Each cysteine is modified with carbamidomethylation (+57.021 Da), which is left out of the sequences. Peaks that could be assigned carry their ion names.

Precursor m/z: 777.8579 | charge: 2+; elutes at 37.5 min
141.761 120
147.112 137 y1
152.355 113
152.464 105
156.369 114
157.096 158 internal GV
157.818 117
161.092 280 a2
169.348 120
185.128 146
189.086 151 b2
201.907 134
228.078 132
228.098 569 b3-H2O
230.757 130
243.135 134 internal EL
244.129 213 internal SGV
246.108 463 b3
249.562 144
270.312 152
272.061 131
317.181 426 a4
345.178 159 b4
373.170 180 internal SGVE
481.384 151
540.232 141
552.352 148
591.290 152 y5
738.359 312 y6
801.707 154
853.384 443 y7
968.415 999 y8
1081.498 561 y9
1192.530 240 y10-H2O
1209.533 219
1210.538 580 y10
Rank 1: TSGVELN[Deamidated]DFNCGLK
Probability: 99%
Modified residues: deamidation on N7; Calculated mass: 1553.7032 Da; Precursor mass error: -1.2 ppm; Explained intensity: 71%; Cleavages seen: 9 of 13; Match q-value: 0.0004; Source protein: Candidate beta-glycosyltransferase Glycosyltransferase family 2 protein (Fjoh_0111, A5FNR4); Neutral mass: 1553.701 Da; Order not shown by the fragments: T1-S2, N10-L13

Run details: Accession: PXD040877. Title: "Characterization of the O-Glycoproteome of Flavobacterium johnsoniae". Sample species: Flavobacterium johnsoniae UW101. Sample conditions: strain: UW101; extract: SDS-PAGE gel bands, trypsin digest. Digestion of the proteins employed trypsin. For these measurements the instrument was Orbitrap Fusion Lumos.